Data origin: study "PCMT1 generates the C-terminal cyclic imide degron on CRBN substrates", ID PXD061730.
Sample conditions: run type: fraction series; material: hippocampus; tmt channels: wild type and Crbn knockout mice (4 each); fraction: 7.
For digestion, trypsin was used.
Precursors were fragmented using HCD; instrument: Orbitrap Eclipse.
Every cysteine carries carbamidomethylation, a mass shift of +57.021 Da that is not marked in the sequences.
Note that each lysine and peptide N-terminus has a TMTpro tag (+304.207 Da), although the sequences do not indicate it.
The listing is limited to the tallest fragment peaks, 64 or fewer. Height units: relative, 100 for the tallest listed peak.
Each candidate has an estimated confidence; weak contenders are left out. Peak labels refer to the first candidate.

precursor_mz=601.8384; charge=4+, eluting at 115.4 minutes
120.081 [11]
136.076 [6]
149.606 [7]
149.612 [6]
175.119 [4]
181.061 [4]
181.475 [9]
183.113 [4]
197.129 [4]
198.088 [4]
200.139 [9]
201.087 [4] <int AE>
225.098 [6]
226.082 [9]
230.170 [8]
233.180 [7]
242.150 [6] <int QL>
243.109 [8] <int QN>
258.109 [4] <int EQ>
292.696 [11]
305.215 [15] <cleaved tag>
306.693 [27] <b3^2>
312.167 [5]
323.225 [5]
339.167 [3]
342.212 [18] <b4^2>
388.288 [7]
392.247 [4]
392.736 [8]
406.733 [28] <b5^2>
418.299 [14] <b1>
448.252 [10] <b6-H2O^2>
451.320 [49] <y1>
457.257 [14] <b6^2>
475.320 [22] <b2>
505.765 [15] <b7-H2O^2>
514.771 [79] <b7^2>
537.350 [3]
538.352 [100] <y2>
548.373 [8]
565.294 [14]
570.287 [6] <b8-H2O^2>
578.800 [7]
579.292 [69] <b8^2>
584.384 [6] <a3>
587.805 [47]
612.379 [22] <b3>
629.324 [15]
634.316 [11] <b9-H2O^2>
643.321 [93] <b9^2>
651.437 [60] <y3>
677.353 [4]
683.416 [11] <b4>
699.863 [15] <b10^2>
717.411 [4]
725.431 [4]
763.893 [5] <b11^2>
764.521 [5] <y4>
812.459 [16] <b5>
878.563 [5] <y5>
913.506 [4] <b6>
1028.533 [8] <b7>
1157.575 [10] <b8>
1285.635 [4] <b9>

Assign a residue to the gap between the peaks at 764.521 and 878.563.
Between the peaks lies a gap of 114.042, matching asparagine (N), for which the residue mass is 114.043.

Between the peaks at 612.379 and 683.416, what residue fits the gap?
The spacing comes out at 71.037. That corresponds to alanine (A), residue mass 71.037.

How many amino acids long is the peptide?
Residues: 16.

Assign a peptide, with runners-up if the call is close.
  LGHAETDEQLQNIISK [high]